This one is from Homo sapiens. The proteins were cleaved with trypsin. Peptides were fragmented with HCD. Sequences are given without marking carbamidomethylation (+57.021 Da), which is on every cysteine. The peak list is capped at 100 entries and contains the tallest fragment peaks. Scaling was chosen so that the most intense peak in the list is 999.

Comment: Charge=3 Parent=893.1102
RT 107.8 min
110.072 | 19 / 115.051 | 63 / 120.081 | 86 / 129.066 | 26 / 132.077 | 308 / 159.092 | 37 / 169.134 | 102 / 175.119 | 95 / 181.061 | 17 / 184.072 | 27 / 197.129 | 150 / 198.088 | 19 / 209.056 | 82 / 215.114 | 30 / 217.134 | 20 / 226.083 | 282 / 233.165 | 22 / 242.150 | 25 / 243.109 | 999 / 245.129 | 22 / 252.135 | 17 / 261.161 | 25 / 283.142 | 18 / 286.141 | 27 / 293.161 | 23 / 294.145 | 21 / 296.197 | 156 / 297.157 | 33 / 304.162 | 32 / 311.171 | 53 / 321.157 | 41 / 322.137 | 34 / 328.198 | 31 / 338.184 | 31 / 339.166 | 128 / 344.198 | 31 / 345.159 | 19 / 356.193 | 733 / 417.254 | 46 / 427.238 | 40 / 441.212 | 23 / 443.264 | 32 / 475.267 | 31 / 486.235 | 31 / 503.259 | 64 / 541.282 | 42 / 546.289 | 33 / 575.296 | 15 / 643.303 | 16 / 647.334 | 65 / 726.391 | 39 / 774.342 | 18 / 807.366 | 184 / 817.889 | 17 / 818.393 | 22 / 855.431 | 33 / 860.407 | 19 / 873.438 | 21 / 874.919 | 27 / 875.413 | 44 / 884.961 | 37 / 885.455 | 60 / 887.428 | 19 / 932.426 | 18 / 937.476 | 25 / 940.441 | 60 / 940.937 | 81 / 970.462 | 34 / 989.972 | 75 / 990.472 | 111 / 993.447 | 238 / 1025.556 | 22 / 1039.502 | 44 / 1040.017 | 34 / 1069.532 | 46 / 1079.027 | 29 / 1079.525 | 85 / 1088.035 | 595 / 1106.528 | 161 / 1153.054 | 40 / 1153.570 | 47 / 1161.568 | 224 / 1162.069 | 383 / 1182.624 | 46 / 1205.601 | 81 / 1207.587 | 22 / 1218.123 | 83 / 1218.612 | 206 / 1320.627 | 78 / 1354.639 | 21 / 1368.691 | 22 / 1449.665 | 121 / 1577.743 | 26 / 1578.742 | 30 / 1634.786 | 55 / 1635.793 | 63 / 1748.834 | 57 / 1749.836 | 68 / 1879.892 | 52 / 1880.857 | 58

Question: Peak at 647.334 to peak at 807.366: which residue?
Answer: Difference 160.032, in line with cysteine (C) with carbamidomethylation (residue mass 160.031).

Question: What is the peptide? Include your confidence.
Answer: NQLFPVVMNGKEDVLWCTELER, 0.99

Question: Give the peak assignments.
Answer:
175.12,y1
304.16,y2
546.29,y4
647.33,y5
807.37,y6
993.45,y7
1106.53,y8
1205.60,y9
1320.63,y10
1449.67,y11
1634.79,y13
817.89,y13++
1748.83,y14
874.92,y14++
940.44,y15++
989.97,y16++
1039.50,y17++
1088.04,y18++
1161.57,y19++
243.11,b2
356.19,b3
503.26,b4
1079.03,y18-H2O++
1079.53,y18-NH3++
1153.05,y19-NH3++
226.08,b2-NH3
338.18,b3-H2O
339.17,b3-NH3
486.24,b4-NH3
215.11,a2
328.20,a3
475.27,a4
887.43,prec-NH3+++
169.13,int. PV-CO
197.13,int. PV
217.13,int. FP-CO
233.17,int. LF-CO
242.15,int. QL
245.13,int. FP
261.16,int. LF
296.20,int. PVV
344.20,int. FPV
345.16,int. VMN
427.24,int. PVVM
443.26,int. FPVV
541.28,int. PVVMN
120.08,F immonium
159.09,W immonium
818.39,y13++ isotope
875.41,y14++ isotope
940.94,y15++ isotope
990.47,y16++ isotope
1162.07,y19++ isotope
1635.79,y13 isotope
1749.84,y14 isotope

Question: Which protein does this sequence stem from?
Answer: DNA (cytosine-5)-methyltransferase 3B (DNMT3B, Q9UBC3), residues 786 to 807.

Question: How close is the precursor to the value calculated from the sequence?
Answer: Referenced to the computed m/z of 893.1086, the error is +1.8 ppm.